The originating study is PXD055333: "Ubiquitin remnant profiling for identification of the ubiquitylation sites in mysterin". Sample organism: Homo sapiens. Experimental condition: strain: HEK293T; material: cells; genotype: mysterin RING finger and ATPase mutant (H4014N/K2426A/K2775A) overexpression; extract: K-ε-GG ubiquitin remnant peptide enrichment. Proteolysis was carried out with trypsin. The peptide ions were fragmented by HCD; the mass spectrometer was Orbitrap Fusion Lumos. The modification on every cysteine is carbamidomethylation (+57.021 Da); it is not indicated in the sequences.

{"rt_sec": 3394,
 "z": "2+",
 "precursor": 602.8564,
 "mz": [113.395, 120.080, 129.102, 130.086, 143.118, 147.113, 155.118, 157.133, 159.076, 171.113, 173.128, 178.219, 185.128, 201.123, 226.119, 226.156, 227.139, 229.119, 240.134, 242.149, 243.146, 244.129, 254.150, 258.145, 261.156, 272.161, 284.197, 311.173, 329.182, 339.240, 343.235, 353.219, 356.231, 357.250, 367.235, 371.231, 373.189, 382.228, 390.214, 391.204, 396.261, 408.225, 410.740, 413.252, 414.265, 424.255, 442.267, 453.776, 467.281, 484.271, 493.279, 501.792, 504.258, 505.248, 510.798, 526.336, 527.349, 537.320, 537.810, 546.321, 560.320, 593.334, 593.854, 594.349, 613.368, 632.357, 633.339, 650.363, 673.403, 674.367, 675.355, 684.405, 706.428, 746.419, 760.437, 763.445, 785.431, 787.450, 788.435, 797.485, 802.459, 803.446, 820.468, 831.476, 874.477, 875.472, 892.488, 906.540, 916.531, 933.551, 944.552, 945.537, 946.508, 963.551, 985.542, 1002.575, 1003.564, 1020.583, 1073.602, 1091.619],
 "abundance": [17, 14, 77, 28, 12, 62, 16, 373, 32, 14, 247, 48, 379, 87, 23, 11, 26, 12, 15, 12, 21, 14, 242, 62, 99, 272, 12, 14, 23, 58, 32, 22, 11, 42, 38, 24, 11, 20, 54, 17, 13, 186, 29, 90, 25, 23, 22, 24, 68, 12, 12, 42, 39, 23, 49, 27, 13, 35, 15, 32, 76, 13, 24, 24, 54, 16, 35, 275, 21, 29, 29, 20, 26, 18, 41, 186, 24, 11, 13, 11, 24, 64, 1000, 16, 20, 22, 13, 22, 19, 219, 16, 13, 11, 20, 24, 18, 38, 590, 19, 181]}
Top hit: LASLGLK[GG]FNK
Conf.: 99%
Theoretical neutral mass: 1203.6976 Da | Precursor error: +0.6 ppm | Matched intensity: 85% | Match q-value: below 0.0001 | From protein: Serine/threonine-protein phosphatase PGAM5, mitochondrial (PGAM5, Q96HS1) | Species: Homo sapiens | Measured neutral mass: 1203.698 Da | Order not shown by the fragments: none
Fragment assignments: 147.113 [y1] | 261.156 [y2] | 408.225 [y3] | 650.363 [y4] | 763.445 [y5] | 382.228 [y5^2] | 820.468 [y6] | 410.740 [y6^2] | 933.551 [y7] | 467.281 [y7^2] | 1020.583 [y8] | 510.798 [y8^2] | 1091.619 [y9] | 546.321 [y9^2] | 185.128 [b2] | 272.161 [b3] | 442.267 [b5] | 797.485 [b7] | 944.552 [b8] | 129.102 [y1-18] | 130.086 [y1-17] | 243.146 [y2-18] | 244.129 [y2-17] | 390.214 [y3-18] | 391.204 [y3-17] | 632.357 [y4-18] | 633.339 [y4-17] | 746.419 [y5-17] | 803.446 [y6-17] | 916.531 [y7-17] | 1002.575 [y8-18] | 1003.564 [y8-17] | 501.792 [y8-18^2] | 1073.602 [y9-18] | 254.150 [b3-18] | 367.235 [b4-18] | 424.255 [b5-18] | 157.133 [a2] | 593.854 [p-18^2] | 594.349 [p-17^2] | 143.118 [int LG-28] | 159.076 [int AS] | 171.113 [int LG] | 173.128 [int SL-28] | 201.123 [int SL] | 240.134 [int SLG-18] | 258.145 [int SLG] | 284.197 [int LGL] | 329.182 [int ASLG] | 356.231 [int LK[GG]] | 371.231 [int SLGL] | 413.252 [int GLK[GG]] | 504.258 [int K[GG]FN] | 526.336 [int LGLK[GG]] | 560.320 [int GLK[GG]F] | 120.080 [immonium F]